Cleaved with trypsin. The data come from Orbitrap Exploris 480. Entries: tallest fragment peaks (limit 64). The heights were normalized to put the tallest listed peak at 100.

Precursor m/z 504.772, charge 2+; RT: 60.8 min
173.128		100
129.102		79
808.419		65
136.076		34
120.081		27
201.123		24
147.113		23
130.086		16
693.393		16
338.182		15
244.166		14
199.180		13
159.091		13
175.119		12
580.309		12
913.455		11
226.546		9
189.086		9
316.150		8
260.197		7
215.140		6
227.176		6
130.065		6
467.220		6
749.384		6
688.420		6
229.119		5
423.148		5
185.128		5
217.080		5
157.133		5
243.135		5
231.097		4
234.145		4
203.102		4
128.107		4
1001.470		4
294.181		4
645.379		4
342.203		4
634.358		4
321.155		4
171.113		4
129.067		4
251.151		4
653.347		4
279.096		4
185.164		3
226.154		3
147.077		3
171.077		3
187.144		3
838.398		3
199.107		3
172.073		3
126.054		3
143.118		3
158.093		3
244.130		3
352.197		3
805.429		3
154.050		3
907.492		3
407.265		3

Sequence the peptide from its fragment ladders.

In neutral form, the 2+ precursor at m/z 504.772 has a mass of 1007.529 Da.

y series from the C-terminal end, starting value H2O + H+ (19.018):
y1 175.119: +156.101 = R
y2 338.182: +163.063 = Y
y3 467.220: +129.038 = E
y4 580.309: +113.089 = L/I
y5 693.393: +113.084 = L/I
y6 808.419: +115.026 = D
y7 907.492: +99.073 = V
End of the y ladder to MH+: 101.04 = T

b ions in order from the N-terminus, measured from a proton (1.007):
b2 201.123: +200.116 = possibly L/I + S, or T + V
b3 316.150: +115.027 = D

Spectrum assigned to TVDLLEYR (calc. 1007.529 Da). Telling L from I takes more than these masses.

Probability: 99%
Annotated peaks: 136.08 (Y immonium), 158.09 (y1-NH3), 173.13 (a2), 175.12 (y1), 199.18 (internal-LL-CO), 201.12 (b2), 215.14 (internal-LE-CO), 227.18 (internal-LL), 229.12 (internal-DL), 243.14 (internal-LE), 316.15 (b3), 321.16 (y2-NH3), 338.18 (y2), 342.20 (internal-DLL), 467.22 (y3), 580.31 (y4), 653.35 (b6-H2O), 693.39 (y5), 808.42 (y6), 907.49 (y7)